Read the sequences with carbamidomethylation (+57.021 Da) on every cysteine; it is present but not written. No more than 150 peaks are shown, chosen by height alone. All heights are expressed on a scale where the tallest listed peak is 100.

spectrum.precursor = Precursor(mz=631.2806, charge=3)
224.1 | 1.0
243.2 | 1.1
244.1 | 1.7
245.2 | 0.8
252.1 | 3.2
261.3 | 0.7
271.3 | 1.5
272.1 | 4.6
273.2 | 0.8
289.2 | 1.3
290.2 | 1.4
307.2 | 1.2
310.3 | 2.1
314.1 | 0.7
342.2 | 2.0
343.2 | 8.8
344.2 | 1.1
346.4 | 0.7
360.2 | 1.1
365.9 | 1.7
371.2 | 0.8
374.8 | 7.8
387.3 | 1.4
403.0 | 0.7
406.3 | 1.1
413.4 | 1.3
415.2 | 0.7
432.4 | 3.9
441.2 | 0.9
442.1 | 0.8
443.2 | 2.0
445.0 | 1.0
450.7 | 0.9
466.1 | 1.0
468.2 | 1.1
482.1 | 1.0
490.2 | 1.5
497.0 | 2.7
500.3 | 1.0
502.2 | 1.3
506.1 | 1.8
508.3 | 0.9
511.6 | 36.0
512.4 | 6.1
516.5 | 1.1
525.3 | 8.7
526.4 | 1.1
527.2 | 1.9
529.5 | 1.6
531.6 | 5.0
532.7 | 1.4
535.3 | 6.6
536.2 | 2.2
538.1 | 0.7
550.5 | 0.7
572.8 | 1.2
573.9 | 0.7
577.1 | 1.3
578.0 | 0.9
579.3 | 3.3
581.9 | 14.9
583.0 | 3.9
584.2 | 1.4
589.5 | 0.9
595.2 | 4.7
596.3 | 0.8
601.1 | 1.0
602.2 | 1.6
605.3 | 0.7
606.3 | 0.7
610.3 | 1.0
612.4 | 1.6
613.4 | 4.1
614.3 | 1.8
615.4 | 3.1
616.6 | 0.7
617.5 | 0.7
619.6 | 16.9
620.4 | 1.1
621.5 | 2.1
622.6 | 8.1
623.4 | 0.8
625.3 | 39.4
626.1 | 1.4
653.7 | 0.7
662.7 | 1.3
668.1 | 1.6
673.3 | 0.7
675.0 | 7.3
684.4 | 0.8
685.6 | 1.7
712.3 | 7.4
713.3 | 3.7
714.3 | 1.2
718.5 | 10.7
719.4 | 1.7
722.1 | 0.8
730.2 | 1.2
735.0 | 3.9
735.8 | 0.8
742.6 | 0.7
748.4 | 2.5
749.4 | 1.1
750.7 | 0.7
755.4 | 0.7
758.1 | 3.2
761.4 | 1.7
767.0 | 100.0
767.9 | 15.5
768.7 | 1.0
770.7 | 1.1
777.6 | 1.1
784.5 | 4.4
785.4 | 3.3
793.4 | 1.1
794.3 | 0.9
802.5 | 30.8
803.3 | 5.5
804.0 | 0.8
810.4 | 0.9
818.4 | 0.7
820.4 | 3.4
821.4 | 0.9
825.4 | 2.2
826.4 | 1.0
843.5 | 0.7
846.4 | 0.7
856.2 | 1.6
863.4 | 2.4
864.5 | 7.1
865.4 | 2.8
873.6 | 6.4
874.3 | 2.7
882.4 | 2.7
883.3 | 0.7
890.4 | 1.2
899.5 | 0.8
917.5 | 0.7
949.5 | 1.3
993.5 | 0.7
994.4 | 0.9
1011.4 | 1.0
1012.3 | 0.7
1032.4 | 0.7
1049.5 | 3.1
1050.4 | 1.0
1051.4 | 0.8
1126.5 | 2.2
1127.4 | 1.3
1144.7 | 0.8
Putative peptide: QCAPSGEIGEDEGRVCK
ID confidence: confident, 99%
Mods: only the fixed ones | Elemental formula: C74H122N24O30S2 | Precursor error: -0.0 ppm | Matched intensity: 59% | Bonds covered: 9 of 16 | Order taken from the database: Q1-C2, G6-E7, G9-E10, G13-K17
Peak annotations: 272.1 b2-NH3, 310.3 y5++, 342.2 b3-H2O, 343.2 b3-NH3, 374.8 y6++, 432.4 y7++, 511.6 y14+++, 525.3 y9++, 581.9 y10++, 619.6 y5, 620.4 y5 isotope, 625.3 parent-H2O+++, 675.0 y12++, 712.3 b7-H2O, 718.5 y13++, 748.4 y6, 749.4 y6 isotope, 767.0 y14++, 802.5 y15++, 825.4 b8-H2O, 826.4 b8-H2O isotope, 863.4 y7, 1049.5 y9, 1050.4 y9 isotope, 1126.5 b11-H2O, 1127.4 b11-H2O isotope

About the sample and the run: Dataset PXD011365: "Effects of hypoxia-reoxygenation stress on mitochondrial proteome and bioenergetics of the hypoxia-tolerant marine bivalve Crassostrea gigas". Organism: Magallana gigas. Sample conditions: material: gill mitochondria; extract: phosphoprotein-enriched mitochondrial proteins. Digestion enzyme: trypsin. Low-resolution MS/MS; allow 0.5 m/z on fragment masses.